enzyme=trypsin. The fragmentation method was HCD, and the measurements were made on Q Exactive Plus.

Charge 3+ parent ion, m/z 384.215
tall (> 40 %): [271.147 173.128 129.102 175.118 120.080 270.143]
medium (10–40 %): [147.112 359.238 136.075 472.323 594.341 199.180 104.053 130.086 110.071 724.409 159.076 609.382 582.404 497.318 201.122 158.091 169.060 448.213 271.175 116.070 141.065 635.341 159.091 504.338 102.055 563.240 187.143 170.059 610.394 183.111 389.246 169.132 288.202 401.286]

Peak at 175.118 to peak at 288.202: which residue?
That is a gap of 113.084, so it matches leucine or isoleucine (L/I) (residue mass 113.084).

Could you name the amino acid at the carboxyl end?
Arginine (R).

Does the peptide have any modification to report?
Modifications to report: none.

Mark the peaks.
H immonium = 110.07, a2 = 158.09, b2-NH3 = 169.06, y1 = 175.12, y2-NH3 = 271.18, y2 = 288.20, y3 = 359.24, y4 = 472.32, y5 = 609.38, y6 = 724.41

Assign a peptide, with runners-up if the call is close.
ANQLDHIALR (99%)

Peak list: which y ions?
y1, y2, y3, y4, y5 and y6.